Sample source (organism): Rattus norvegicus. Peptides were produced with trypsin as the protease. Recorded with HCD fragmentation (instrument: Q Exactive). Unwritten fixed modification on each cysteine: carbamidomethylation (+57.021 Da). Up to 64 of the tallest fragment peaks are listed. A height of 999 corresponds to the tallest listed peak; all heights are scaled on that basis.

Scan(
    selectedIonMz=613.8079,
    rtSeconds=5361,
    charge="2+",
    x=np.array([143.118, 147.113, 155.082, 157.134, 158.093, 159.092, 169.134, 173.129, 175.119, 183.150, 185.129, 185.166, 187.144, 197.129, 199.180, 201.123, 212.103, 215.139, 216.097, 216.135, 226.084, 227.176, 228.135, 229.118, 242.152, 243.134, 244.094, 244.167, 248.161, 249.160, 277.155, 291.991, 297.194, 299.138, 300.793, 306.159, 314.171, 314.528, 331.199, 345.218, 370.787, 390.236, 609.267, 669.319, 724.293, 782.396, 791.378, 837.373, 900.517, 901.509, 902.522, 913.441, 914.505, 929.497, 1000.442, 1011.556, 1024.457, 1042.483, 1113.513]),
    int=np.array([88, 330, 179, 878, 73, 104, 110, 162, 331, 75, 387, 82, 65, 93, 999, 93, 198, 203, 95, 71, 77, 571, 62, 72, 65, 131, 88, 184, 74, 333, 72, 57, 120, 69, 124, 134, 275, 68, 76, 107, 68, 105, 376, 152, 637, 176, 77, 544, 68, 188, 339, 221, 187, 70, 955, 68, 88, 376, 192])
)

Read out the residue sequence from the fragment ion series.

The precursor at m/z 613.8079 with charge 2+ has a neutral mass of 1225.601 Da.

Reading from the C-terminal end, the y series starts at water plus a proton (19.018):
y1 175.119: +156.101 = R
y2 306.159: +131.040 = M
y(n) 609.267: +303.108 = a gap, left open
y(n) 724.293: +115.026 = D
y(n) 837.373: +113.080 = L/I
y(n) 1000.442: +163.069 = Y
y(n) 1113.513: +113.071 = L/I
From the last y ion to the whole peptide (MH+): 113.10 = L/I

b series, read from the N-terminus, starting from a proton (1.007):
b2 227.176: +226.169 = tentatively L/I + L/I
b3 390.236: +163.060 = Y

So far the sequence reads LLYLD<gap 303.108>MR, with masses in place of the unread parts. Leu and Ile weigh the same, so both are written L.

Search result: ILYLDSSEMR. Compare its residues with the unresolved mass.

The gap of 303.108 is SSE, calculated 303.107.
The whole peptide comes to 1225.601 Da, against 1225.601 measured.

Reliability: 0.99
Explained peaks: 158.093 (y1-NH3) | 175.119 (y1) | 199.180 (a2) | 201.123 (LD-CO internal) | 227.176 (b2) | 229.118 (LD internal) | 249.160 (LY-CO internal) | 277.155 (LY internal) | 306.159 (y2) | 390.236 (b3) | 609.267 (y5) | 724.293 (y6) | 837.373 (y7) | 1000.442 (y8) | 1113.513 (y9)